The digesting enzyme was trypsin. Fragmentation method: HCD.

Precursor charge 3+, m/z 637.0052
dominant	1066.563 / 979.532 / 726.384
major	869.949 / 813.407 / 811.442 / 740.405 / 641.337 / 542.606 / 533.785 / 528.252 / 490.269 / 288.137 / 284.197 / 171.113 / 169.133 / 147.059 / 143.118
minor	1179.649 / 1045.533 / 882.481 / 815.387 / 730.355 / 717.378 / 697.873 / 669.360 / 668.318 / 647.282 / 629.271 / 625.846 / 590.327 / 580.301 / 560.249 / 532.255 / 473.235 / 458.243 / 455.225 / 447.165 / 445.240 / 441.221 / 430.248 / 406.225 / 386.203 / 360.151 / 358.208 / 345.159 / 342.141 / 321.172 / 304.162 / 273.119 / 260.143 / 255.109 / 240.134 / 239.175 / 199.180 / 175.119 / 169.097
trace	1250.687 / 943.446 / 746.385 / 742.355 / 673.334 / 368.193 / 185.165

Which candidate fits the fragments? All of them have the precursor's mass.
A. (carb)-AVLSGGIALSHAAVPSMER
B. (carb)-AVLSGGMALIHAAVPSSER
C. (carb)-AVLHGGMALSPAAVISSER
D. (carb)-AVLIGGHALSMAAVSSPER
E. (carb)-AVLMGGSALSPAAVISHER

It's E: (carb)-AVLMGGSALSPAAVISHER.

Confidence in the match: 98%
Identified fragments: 143.12 is internal AV-28, 169.10 is internal PA, 171.11 is internal AV, 175.12 is y1, 240.13 is internal PAA, 273.12 is internal GGSA, 284.20 is internal AVI, 304.16 is y2, 321.17 is y5(2+), 406.23 is y7(2+), 430.25 is a4, 441.22 is y3, 458.24 is b4, 490.27 is y9(2+), 528.25 is y4, 533.79 is y10(2+), 590.33 is y11(2+), 625.85 is y12(2+), 641.34 is y5, 669.36 is y13(2+), 697.87 is y14(2+), 717.38 is y15-18(2+), 726.38 is y15(2+), 730.36 is b8, 740.41 is y6, 811.44 is y7, 882.48 is y8, 979.53 is y9, 1066.56 is y10, 1179.65 is y11, 1250.69 is y12